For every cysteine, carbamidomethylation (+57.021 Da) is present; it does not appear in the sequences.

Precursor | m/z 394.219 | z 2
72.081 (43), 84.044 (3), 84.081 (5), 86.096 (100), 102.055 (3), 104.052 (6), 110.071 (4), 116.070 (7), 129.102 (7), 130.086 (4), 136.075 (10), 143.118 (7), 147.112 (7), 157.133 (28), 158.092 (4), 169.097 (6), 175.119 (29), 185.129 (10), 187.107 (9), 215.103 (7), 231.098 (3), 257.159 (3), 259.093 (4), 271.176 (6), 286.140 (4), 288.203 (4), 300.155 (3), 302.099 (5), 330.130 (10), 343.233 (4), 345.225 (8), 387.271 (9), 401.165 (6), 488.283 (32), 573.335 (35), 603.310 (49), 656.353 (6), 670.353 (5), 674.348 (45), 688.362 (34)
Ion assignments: [(86.096, "immonium L/I"), (603.310, "y5"), (674.348, "y6"), (488.283, "y4"), (175.119, "y1"), (157.133, "a2"), (185.129, "b2"), (158.092, "y1-NH3"), (300.155, "b3"), (84.044, "immonium E-H2O"), (102.055, "immonium E")]
Ranking:
1. LADALER	0.40
2. LADEAIR	0.20

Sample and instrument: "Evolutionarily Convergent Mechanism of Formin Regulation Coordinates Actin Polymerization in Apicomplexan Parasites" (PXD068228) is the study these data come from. This one is from Toxoplasma gondii ME49. Conditions of this sample: strain: ME49; extract: in-gel tryptic digest. Enzyme: trypsin. Note that the instrument was Orbitrap Eclipse.